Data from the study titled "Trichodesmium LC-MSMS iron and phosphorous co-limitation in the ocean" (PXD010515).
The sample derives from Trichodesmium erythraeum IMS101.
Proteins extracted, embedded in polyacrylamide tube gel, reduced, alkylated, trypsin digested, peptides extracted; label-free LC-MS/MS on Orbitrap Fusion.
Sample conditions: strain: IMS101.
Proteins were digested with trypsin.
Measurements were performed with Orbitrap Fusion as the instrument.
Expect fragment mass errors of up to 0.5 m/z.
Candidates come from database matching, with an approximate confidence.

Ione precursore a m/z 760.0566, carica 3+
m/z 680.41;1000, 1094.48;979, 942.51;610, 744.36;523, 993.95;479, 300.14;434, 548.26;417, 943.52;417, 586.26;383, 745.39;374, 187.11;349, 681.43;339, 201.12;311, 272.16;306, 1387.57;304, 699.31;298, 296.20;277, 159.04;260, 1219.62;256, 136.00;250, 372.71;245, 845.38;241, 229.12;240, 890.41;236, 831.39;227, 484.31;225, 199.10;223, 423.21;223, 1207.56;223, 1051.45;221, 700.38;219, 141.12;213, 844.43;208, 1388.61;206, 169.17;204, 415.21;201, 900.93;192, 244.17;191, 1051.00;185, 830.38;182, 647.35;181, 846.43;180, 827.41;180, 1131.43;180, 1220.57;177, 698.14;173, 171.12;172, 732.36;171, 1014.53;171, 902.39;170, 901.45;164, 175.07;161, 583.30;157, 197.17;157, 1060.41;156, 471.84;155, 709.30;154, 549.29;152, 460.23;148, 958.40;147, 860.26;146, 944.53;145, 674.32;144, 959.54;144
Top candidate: LDADIYRPDAAGEFPVILM(ox)R
Certainty: 99%
Runners-up: nothing close
PTMs: oxidation on M19 | Molecular formula: C102H160N26O31S | Calculated monoisotopic mass: 2277.1464 Da | Precursor mass error: +0.7 ppm | Backbone bonds with an ion: 9 of 19 | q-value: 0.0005 | Protein match: Peptidase S15 (Tery_0437, Q119C8) | Residues: 21-40 | Organism: Trichodesmium erythraeum | Precursor neutral mass: 2277.148 Da | Order not fixed by the main ion series: L1-D2, I5-D9, A10-E13, I17-M19
What each peak is: y6 (744.36), b3 (300.14), y4 (548.26), a2 (201.12), a3 (272.16), b13 (1387.57), y11 (1219.62), Y immonium (136.00), y6 2+ (372.71), b2 (229.12), b13 isotope (1388.61), b4 (415.21), b7-NH3 (830.38), y5 (647.35), y11 isotope (1220.57), y1 (175.07), y4 isotope (549.29)